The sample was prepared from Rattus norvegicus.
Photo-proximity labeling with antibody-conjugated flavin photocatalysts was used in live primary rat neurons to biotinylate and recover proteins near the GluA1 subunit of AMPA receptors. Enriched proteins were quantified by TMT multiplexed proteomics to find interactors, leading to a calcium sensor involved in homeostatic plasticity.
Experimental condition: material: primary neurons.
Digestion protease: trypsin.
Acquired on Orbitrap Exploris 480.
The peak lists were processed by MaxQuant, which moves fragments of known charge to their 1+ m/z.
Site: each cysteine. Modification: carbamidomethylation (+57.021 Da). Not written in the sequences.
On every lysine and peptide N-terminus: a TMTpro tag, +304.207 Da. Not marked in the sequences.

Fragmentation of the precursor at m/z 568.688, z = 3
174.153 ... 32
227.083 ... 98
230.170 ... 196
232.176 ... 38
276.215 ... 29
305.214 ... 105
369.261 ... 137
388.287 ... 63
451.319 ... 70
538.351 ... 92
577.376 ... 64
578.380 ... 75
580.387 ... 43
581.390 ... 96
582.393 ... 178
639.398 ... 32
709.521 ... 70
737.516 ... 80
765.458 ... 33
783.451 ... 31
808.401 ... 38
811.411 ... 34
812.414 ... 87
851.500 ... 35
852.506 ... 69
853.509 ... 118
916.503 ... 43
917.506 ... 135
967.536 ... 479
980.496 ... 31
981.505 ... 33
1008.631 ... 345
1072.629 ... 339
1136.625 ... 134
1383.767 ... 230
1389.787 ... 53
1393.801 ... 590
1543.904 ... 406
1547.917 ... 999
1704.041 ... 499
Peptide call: KPSGSTSK, 98%
Modified residues: only the fixed ones | Theoretical neutral mass: 1703.0399 Da | Matched intensity: 25% | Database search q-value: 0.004 | Source protein: Heterochromatin protein 1-binding protein 3 (Hp1bp3, Q6P747) | Location: 517-524 | Measured neutral mass: 1703.042 Da
Identified fragments:
174.153 ... 32 "n/a"
227.083 ... 98 "n/a"
230.170 ... 196 "n/a"
232.176 ... 38 "n/a"
276.215 ... 29 "n/a"
305.214 ... 105 "cleaved tag"
369.261 ... 137 "b1^2+"
388.287 ... 63 "n/a"
451.319 ... 70 "y1"
538.351 ... 92 "y2"
577.376 ... 64 "n/a"
578.380 ... 75 "n/a"
580.387 ... 43 "n/a"
581.390 ... 96 "n/a"
582.393 ... 178 "n/a"
639.398 ... 32 "y3"
709.521 ... 70 "a1"
737.516 ... 80 "b1"
765.458 ... 33 "n/a"
783.451 ... 31 "y5"
808.401 ... 38 "n/a"
811.411 ... 34 "n/a"
812.414 ... 87 "n/a"
851.500 ... 35 "n/a"
852.506 ... 69 "n/a"
853.509 ... 118 "n/a"
916.503 ... 43 "n/a"
917.506 ... 135 "n/a"
967.536 ... 479 "y7"
980.496 ... 31 "n/a"
981.505 ... 33 "n/a"
1008.631 ... 345 "n/a"
1072.629 ... 339 "n/a"
1136.625 ... 134 "n/a"
1383.767 ... 230 "n/a"
1389.787 ... 53 "n/a"
1393.801 ... 590 "n/a"
1543.904 ... 406 "n/a"
1547.917 ... 999 "n/a"
1704.041 ... 499 "parent"